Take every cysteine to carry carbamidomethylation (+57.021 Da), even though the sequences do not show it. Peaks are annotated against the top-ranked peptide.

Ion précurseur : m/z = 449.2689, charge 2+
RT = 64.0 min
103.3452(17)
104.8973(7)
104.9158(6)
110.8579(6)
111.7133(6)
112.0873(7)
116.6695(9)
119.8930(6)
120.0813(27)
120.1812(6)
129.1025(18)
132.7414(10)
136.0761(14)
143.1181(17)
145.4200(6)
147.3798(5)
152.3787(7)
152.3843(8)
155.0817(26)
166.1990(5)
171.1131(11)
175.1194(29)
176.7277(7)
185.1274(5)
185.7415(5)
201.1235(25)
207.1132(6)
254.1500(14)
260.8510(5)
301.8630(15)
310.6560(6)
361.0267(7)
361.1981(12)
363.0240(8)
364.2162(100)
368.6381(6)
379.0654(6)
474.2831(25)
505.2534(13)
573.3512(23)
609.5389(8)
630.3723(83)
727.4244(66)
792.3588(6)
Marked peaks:
ion	m/z
y1 +R	175.1194
y2 +W	361.1981
y3 +I	474.2831
y4 +V	573.3512
y5 +G	630.3723
y6 +P	727.4244
y6^2+	364.2162
b2 +VA	171.1131
a2	143.1181
PG internal	155.0817
PGV internal	254.1500
imm(R-NH3)	112.0873
Peptide call: VAPGVIWR
Chance of being right: 0.99
Monoisotopic mass: 896.5232 Da
Mass error: +0.0 ppm
Bonds covered: 6 of 7
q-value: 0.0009

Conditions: Digestion: trypsin. MS instrument: Q Exactive HF.